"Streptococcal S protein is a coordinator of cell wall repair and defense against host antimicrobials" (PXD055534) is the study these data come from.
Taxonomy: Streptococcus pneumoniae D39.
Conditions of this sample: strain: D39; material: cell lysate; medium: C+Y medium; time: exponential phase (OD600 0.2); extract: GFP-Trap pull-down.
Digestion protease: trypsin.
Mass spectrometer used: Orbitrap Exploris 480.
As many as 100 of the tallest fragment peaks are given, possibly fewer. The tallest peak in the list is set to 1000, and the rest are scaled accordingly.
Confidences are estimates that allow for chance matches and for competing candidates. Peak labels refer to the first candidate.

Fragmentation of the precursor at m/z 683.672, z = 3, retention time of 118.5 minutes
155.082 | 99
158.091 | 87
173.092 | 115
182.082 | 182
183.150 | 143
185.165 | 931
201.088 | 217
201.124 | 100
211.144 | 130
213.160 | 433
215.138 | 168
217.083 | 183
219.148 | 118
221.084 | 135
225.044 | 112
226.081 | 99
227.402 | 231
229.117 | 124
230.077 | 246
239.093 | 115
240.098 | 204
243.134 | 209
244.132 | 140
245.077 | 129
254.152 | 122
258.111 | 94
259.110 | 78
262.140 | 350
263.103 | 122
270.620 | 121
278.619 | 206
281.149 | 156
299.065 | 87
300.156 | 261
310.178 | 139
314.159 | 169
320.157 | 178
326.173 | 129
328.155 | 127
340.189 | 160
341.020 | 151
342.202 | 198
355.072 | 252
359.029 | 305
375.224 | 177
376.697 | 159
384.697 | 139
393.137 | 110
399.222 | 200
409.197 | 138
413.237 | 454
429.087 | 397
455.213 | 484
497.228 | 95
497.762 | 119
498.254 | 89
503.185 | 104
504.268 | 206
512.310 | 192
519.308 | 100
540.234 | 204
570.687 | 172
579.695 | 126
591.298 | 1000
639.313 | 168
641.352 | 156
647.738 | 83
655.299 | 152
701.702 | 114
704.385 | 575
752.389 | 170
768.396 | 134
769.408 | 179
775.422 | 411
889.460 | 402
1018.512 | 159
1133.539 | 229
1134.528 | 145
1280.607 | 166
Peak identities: y2 = 262.14, y3 = 375.22, y4 = 504.27, y5 = 591.30, y6 = 704.39, y7 = 775.42, y8 = 889.46, y9 = 1018.51, y10 = 1133.54, y11 = 1280.61, b2 = 213.16, b3 = 342.20, b4 = 413.24, b5 = 512.31, b6 = 641.35, b7 = 769.41, y2-H2O = 244.13, b7-NH3 = 752.39, a2 = 185.17, internal-EA-CO = 173.09, internal-EA = 201.09, internal-IS = 201.12, internal-IE-CO = 215.14, internal-SE = 217.08, internal-VE = 229.12, internal-EQ-H2O = 240.10, internal-IE = 243.13, internal-DE = 245.08, internal-EQ = 258.11, internal-FD = 263.10, internal-EAV = 300.16
Leading candidate: VIEAVEQFDENAISELDK (confidence 0.99)
Modifications: none; Calculated monoisotopic mass: 2047.9950 Da; Explained intensity: 53%; Bond coverage: 15 of 17; Protein match: Cps2T (cps2T, Q9ZII4); Protein positions: 348-365; Precursor neutral mass: 2047.994 Da; Order taken from the database: V1-I2, D17-K18